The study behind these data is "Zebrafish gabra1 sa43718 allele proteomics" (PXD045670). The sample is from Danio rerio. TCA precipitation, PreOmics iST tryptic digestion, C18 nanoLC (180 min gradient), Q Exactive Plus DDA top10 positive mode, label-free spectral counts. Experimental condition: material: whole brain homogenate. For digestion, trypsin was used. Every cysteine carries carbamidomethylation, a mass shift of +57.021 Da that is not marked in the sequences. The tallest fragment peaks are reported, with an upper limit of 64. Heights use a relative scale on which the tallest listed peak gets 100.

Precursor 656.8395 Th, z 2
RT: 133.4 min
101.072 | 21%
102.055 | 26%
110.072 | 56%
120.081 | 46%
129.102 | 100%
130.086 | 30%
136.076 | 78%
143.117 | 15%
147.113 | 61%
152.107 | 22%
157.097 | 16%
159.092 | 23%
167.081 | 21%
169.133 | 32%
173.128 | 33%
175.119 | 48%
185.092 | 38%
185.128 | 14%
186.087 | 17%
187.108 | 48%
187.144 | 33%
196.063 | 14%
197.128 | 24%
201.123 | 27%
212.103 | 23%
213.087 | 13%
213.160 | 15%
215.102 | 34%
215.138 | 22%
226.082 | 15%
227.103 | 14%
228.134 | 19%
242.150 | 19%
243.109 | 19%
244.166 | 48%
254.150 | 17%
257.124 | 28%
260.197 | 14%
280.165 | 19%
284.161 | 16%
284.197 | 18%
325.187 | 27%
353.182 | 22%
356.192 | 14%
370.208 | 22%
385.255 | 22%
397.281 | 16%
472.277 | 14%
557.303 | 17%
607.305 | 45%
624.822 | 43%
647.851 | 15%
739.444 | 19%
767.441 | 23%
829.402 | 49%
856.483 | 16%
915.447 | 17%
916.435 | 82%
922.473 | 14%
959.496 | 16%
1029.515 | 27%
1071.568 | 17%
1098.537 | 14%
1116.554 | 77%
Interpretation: VPSLSGEEEPLR
Confidence in the match: 0.99
Modifications: none
Molecular formula: C56H93N15O21
Calculated monoisotopic mass: 1311.6670 Da
Matched intensity: 25%
Bond coverage: 7 of 11
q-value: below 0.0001
Measured neutral mass: 1311.664 Da
Fragment annotation:
101.072 | 21% <unknown>
102.055 | 26% <imm. E>
110.072 | 56% <unknown>
120.081 | 46% <unknown>
129.102 | 100% <unknown>
130.086 | 30% <unknown>
136.076 | 78% <unknown>
143.117 | 15% <unknown>
147.113 | 61% <unknown>
152.107 | 22% <unknown>
157.097 | 16% <unknown>
159.092 | 23% <unknown>
167.081 | 21% <unknown>
169.133 | 32% <a2>
173.128 | 33% <unknown>
175.119 | 48% <y1>
185.092 | 38% <unknown>
185.128 | 14% <unknown>
186.087 | 17% <unknown>
187.108 | 48% <unknown>
187.144 | 33% <unknown>
196.063 | 14% <unknown>
197.128 | 24% <b2>
201.123 | 27% <unknown>
212.103 | 23% <unknown>
213.087 | 13% <unknown>
213.160 | 15% <unknown>
215.102 | 34% <unknown>
215.138 | 22% <unknown>
226.082 | 15% <unknown>
227.103 | 14% <unknown>
228.134 | 19% <unknown>
242.150 | 19% <unknown>
243.109 | 19% <unknown>
244.166 | 48% <unknown>
254.150 | 17% <unknown>
257.124 | 28% <unknown>
260.197 | 14% <unknown>
280.165 | 19% <unknown>
284.161 | 16% <b3>
284.197 | 18% <unknown>
325.187 | 27% <unknown>
353.182 | 22% <unknown>
356.192 | 14% <unknown>
370.208 | 22% <unknown>
385.255 | 22% <y3>
397.281 | 16% <unknown>
472.277 | 14% <unknown>
557.303 | 17% <unknown>
607.305 | 45% <y11^2>
624.822 | 43% <unknown>
647.851 | 15% <unknown>
739.444 | 19% <unknown>
767.441 | 23% <unknown>
829.402 | 49% <y7>
856.483 | 16% <unknown>
915.447 | 17% <unknown>
916.435 | 82% <y8>
922.473 | 14% <unknown>
959.496 | 16% <unknown>
1029.515 | 27% <y9>
1071.568 | 17% <unknown>
1098.537 | 14% <y10-18>
1116.554 | 77% <y10>